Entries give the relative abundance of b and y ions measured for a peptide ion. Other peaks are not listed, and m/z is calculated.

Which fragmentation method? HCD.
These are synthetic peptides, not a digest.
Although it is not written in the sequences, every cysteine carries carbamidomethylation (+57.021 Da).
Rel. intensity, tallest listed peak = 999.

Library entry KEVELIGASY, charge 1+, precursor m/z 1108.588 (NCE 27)
258.145 (50) [b2]
340.150 (20) [y3]
357.213 (60) [b3]
486.256 (130) [b4]
510.256 (40) [y5]
599.340 (549) [b5]
623.340 (60) [y6]
712.424 (999) [b6]
752.383 (40) [y7]
769.445 (230) [b7]
840.483 (719) [b8]
927.515 (390) [b9]

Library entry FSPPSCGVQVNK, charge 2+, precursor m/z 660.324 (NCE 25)
235.108 (20) [b2]
494.748 (20) [y9(2+)]
543.274 (999) [y10(2+)]
586.790 (20) [y11(2+)]
988.488 (40) [y9]
1085.541 (30) [y10]

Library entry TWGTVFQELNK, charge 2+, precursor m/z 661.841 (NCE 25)
147.113 (20) [y1]
261.156 (50) [y2]
288.134 (460) [b2]
345.156 (60) [b3]
374.240 (40) [y3]
446.203 (50) [b4]
503.282 (40) [y4]
518.277 (10) [y9(2+)]
545.272 (30) [b5]
611.317 (80) [y10(2+)]
631.341 (70) [y5]
778.409 (290) [y6]
877.478 (170) [y7]
978.525 (100) [y8]
1035.547 (999) [y9]

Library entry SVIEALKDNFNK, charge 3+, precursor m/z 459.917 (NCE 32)
147.113 (400) [y1]
187.108 (999) [b2]
261.156 (360) [y2]
300.192 (70) [b3]
383.198 (200) [y6(2+)]
408.224 (100) [y3]
439.740 (200) [y7(2+)]
475.259 (669) [y8(2+)]
522.267 (380) [y4]
539.780 (719) [y9(2+)]
596.322 (849) [y10(2+)]
637.294 (579) [y5]
645.856 (40) [y11(2+)]
765.389 (609) [y6]
878.473 (260) [y7]
949.510 (519) [y8]
970.520 (10) [b9]
1078.553 (180) [y9]

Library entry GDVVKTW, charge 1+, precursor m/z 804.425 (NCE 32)
173.056 (20) [b2]
205.097 (20) [y1]
272.124 (999) [b3]
306.145 (140) [y2]
371.193 (300) [b4]
434.240 (350) [y3]
499.287 (50) [b5]
533.308 (50) [y4]
600.335 (310) [b6]
632.377 (20) [y5]

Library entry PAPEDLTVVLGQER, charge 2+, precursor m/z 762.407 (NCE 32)
169.097 (420) [b2]
175.119 (160) [y1]
266.150 (20) [b3]
304.162 (50) [y2]
395.193 (70) [b4]
432.220 (60) [y3]
489.242 (659) [y4]
510.219 (110) [b5]
602.326 (629) [y5]
623.304 (60) [b6]
678.362 (549) [y12(2+)]
701.394 (939) [y6]
713.880 (50) [y13(2+)]
724.351 (30) [b7]
800.462 (709) [y7]
823.420 (20) [b8]
901.510 (999) [y8]
922.488 (10) [b9]
1014.594 (390) [y9]
1129.621 (529) [y10]
1258.664 (240) [y11]
1355.717 (470) [y12]
1426.754 (80) [y13]